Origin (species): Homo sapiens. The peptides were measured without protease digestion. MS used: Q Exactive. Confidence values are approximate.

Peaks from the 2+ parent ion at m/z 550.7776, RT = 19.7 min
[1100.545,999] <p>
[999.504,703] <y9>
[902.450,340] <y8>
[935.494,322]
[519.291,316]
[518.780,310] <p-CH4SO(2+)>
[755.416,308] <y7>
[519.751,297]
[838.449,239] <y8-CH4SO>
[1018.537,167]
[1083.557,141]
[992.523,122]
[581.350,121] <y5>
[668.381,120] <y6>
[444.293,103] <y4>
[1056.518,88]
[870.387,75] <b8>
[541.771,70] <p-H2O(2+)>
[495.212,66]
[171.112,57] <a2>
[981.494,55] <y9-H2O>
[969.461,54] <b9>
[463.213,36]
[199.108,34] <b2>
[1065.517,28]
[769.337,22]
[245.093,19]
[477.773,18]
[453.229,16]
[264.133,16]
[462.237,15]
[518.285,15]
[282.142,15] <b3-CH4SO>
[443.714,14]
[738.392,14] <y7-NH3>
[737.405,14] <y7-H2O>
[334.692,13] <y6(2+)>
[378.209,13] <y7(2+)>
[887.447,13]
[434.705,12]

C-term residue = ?
L/I, that is, leucine or isoleucine.

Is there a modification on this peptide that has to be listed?
Reportable modification: yes; oxidation on M3.

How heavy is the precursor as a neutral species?
It is 1099.541 Da, since (m/z − 1.00728) × 2 gives that value.

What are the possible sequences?
TPM(+15.99)SSHGRVL
Match confidence: high, 99%

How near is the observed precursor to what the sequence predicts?
The error is -3.4 ppm relative to the theoretical m/z of 550.7795.

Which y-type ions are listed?
y4, y5, y6, y7, y8 and y9.

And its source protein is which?
E3 ubiquitin-protein ligase AMFR (AMFR, Q9UKV5), residues 178 to 187.